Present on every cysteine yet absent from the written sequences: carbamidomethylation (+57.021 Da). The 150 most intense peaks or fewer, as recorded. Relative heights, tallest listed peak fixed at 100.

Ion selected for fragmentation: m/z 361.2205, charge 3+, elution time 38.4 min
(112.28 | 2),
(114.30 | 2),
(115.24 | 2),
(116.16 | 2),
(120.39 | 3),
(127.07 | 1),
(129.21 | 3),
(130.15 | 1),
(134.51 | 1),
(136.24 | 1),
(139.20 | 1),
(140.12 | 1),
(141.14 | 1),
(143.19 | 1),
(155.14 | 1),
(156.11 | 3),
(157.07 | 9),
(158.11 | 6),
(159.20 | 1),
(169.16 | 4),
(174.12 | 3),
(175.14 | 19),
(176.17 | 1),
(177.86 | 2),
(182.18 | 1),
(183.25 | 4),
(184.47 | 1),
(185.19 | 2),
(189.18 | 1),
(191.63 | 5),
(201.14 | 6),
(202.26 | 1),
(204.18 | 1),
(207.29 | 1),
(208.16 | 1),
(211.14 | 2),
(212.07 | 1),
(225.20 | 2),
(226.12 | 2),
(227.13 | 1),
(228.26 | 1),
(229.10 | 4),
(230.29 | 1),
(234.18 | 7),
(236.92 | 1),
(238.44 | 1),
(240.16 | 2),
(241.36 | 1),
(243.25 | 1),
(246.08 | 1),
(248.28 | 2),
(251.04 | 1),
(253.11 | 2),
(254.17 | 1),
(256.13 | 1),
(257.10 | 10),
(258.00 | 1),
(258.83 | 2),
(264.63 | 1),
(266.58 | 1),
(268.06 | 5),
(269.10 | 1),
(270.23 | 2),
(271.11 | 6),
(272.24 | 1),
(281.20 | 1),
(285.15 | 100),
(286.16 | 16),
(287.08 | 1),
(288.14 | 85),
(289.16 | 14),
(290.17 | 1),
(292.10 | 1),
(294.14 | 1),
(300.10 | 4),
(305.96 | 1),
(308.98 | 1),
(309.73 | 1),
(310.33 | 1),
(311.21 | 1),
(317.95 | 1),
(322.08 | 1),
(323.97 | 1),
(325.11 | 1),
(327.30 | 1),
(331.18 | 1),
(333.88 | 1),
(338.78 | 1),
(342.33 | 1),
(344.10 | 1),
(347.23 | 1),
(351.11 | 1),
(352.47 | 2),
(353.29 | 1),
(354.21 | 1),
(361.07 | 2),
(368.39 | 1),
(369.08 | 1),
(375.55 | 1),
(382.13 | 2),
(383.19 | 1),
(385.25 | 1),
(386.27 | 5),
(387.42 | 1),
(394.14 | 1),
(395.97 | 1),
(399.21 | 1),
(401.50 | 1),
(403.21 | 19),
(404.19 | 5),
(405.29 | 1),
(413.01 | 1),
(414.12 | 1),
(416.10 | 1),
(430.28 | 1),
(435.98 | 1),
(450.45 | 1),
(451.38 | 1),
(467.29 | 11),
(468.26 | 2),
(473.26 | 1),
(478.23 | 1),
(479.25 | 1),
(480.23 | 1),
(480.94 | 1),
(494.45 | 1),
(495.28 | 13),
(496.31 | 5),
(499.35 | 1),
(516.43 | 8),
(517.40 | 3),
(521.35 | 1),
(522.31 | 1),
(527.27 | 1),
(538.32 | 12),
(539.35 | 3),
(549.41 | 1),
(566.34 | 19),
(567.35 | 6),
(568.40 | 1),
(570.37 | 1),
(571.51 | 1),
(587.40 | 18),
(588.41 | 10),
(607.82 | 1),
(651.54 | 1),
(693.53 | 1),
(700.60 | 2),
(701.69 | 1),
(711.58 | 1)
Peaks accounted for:
157.07	y1-H2O
175.14	y1
191.63	b3²⁺
257.10	a2
285.15	b2
288.14	y2
403.21	y3
404.19	y3 isotope
495.28	b4
496.31	b4 isotope
516.43	y4
517.40	y4 isotope
566.34	b5
567.35	b5 isotope
587.40	y5
Candidates:
1. RQPLAIDLR (prob. 0.99)
Modifications: none
Formula: C47H84N16O13
Explained intensity: 58%
Bond coverage: 7 of 8
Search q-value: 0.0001

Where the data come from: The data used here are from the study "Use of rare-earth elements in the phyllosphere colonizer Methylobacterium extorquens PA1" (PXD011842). Species sampled: Methylorubrum extorquens PA1. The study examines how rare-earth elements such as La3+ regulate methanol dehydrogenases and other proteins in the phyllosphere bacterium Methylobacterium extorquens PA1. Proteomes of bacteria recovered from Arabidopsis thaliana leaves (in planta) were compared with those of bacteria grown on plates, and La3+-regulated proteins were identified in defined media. Sample details: strain: PA1; material: bacterial cells; setting: in planta (Arabidopsis thaliana phyllosphere). The peptides come from proteins digested with trypsin. Tandem mass spectra were obtained on Orbitrap Fusion by means of HCD fragmentation. Fragments were measured at unit resolution, so match them within 0.5 m/z.